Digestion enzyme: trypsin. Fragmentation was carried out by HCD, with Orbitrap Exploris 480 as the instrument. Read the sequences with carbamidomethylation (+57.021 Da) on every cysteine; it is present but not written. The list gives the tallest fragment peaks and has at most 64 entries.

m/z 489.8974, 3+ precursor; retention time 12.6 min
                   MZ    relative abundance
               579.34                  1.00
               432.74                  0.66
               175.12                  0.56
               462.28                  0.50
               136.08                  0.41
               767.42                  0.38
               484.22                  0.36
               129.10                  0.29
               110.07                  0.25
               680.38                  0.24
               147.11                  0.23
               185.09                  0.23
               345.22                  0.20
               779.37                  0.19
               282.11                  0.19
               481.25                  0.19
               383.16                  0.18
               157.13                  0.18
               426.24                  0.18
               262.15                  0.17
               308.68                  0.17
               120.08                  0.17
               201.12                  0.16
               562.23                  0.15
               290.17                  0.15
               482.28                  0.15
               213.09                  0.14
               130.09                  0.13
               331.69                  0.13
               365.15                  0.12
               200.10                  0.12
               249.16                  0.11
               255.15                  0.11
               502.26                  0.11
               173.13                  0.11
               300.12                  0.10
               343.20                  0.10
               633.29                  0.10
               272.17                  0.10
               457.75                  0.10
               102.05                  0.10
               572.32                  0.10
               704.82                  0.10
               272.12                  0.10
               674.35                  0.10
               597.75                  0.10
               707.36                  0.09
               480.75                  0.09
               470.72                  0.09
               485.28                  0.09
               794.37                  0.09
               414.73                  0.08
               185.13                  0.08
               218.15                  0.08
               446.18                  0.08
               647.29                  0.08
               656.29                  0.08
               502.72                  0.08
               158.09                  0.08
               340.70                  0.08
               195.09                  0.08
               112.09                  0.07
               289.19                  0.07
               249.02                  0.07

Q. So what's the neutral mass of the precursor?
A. With 1.00728 as the proton mass, (m/z − 1.00728) × 3 = 1466.670 Da.

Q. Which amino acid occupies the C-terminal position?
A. Arginine, written R.

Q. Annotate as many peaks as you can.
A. {"y1 +R": 175.12, "y3 +AV": 345.22, "y5(2+) +RD": 308.68, "y11(2+)": 656.29, "b3 +REC": 446.18, "b9(2+)": 562.23, "b10(2+) +A": 597.75, "b11(2+) +V": 647.29, "y1-NH3": 158.09, "p-NH3(3+)": 484.22, "E immonium": 102.05, "R-NH3 immonium": 112.09, "F immonium": 120.08}

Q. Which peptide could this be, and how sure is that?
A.
  RECFSGDRDAVR	very strong, 99%

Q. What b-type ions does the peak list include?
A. b3, b9, b10 and b11.

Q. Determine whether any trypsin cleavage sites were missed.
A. 2; cleavage was missed after R1 and R8.

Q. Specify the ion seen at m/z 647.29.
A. That's b11(2+) at m/z 647.29, in other words the first 11 residues (RECFSGDRDAV), charge 2+.